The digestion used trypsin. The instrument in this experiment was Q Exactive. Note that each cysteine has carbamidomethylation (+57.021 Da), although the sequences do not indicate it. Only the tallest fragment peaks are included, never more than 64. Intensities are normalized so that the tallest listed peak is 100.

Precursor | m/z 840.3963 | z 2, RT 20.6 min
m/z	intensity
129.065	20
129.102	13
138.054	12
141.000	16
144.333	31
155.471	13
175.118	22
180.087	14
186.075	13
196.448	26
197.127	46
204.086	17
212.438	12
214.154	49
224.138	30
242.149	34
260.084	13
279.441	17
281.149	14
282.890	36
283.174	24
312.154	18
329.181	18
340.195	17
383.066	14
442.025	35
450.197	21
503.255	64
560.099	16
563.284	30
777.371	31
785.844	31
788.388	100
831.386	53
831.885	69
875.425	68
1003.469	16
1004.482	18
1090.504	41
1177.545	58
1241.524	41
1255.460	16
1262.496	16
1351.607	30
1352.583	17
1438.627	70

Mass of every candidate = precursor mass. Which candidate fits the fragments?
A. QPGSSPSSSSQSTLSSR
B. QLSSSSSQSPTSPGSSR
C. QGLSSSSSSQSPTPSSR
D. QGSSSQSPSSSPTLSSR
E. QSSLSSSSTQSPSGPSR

Choose B, QLSSSSSQSPTSPGSSR. Match counts for b and y ions: 1 for A, 11 for B, 1 for C, 1 for D and 5 for E.

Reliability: 99%
Peak identities: y8 (788.388) | y15 (1438.627) | parent-NH3^2+ (831.885) | y9 (875.425) | b5 (503.255) | b12 (1177.545) | parent-H2O^2+ (831.386) | a2 (214.154) | b11 (1090.504) | b2 (242.149) | b2-H2O (224.138) | y14 (1351.607) | y1 (175.118) | b3-NH3 (312.154) | b3 (329.181) | y10 isotope (1004.482) | y10 (1003.469)